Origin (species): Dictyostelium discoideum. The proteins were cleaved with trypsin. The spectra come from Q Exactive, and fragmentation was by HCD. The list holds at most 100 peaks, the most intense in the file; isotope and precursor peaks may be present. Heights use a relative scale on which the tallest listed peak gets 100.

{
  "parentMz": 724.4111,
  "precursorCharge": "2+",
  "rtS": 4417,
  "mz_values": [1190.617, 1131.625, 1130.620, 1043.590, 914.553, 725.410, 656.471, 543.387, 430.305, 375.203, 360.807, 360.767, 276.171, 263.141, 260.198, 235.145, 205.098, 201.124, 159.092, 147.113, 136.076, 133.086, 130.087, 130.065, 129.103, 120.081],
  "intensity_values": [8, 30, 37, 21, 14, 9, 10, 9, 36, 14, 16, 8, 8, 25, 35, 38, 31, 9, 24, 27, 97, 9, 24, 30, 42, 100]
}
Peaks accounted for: 147.113 y1+ +K, 260.198 y2+ +L, 430.305 y4+ +GL, 543.387 y5+ +L, 656.471 y6+ +L, 914.553 y8+ +EE, 1043.590 y9+ +E, 1130.620 y10+ +S, 205.098 b2+ +FG, 129.103 y1-H2O+, 130.087 y1-NH3+, 201.124 int LS, 120.081 imm(F), 1131.625 y10+ isotope
Plausible peptides:
#1 FGLSEEELLGLLK: 0.99
Elemental formula: C67H110N14O21 | Matched intensity: 60% | Backbone bonds with an ion: 9 of 12 | Taxon: Dictyostelium discoideum | Observed mass: 1446.808 Da